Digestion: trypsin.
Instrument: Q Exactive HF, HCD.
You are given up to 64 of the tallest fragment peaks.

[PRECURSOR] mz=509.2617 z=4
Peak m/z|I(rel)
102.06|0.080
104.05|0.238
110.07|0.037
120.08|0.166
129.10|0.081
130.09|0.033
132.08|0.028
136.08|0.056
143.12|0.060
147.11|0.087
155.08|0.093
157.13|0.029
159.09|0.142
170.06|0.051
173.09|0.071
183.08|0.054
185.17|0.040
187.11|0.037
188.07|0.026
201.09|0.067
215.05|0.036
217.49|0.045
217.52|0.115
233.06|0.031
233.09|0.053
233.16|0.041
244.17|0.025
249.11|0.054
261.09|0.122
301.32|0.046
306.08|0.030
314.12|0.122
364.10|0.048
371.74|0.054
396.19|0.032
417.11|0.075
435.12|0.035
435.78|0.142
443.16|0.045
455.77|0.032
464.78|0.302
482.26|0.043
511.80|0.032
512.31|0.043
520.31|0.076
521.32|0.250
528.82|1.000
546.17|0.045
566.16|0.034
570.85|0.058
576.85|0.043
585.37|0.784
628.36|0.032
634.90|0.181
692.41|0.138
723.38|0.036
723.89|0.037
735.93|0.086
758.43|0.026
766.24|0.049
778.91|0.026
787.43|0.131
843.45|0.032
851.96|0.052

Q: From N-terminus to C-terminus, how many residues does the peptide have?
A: It has 17 residues.

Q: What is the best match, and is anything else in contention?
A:
1. EAMECSDVIWQRGLLRK (confidence 99%)

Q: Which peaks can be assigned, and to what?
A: 147.11 y1; 435.78 y7^2; 528.82 y8^2; 585.37 y9^2; 634.90 y10^2; 692.41 y11^2; 735.93 y12^2; 787.43 y13^2; 851.96 y14^2; 201.09 b2; 766.24 b7; 129.10 y1-H2O; 130.09 y1-NH3; 520.31 y8-NH3^2; 576.85 y9-NH3^2; 843.45 y14-NH3^2; 183.08 b2-H2O; 314.12 b3-H2O; 443.16 b4-H2O; 546.17 b5-H2O; 102.06 a1; 173.09 a2; 215.05 internal EC-H2O; 233.06 internal EC; 233.09 internal ME-CO; 261.09 internal ME; 306.08 internal CSD; 364.10 internal MEC; 435.12 internal ECSD; 104.05 imm M; 159.09 imm W

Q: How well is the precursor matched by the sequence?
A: The theoretical m/z is 509.2619, which gives an error of -0.5 ppm.

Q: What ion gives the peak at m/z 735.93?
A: The signal at m/z 735.93 is annotated y12^2: the last 12 residues (SDVIWQRGLLRK), charge 2+.